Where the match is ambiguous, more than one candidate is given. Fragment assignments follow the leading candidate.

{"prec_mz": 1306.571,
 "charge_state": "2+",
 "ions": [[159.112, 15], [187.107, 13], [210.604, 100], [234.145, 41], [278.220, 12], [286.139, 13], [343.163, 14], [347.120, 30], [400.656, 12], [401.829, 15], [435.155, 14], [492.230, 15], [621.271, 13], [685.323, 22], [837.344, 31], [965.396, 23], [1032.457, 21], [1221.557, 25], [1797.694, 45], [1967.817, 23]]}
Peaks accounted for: 234.15 [y2 +SK], 492.23 [y4 +EE], 621.27 [y5 +E], 837.34 [y7 +SE], 965.40 [y8 +Q], 1221.56 [y10 +QK], 187.11 [b2 +SV], 343.16 [b4-H2O], 159.11 [a2], 286.14 [int(GDL)], 347.12 [int(SSGD)]
Candidate sequences: {"SVSSGDLGIDTDEDQKQSEEEESK": 0.90}
Formula: C103H166N28O51
Calculated monoisotopic mass: 2611.1257 Da
Backbone bonds with an ion: 7 of 23
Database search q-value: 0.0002
Protein: Chaperone protein HtpG (htpG, P46208)
Precursor neutral mass: 2611.127 Da

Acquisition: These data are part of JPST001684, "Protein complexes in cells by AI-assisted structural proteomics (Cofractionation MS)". In terms of species, the sample is from Bacillus subtilis subsp. subtilis str. 168. Sample details: strain: 168. The proteins were cleaved with trypsin. Measured on Q Exactive.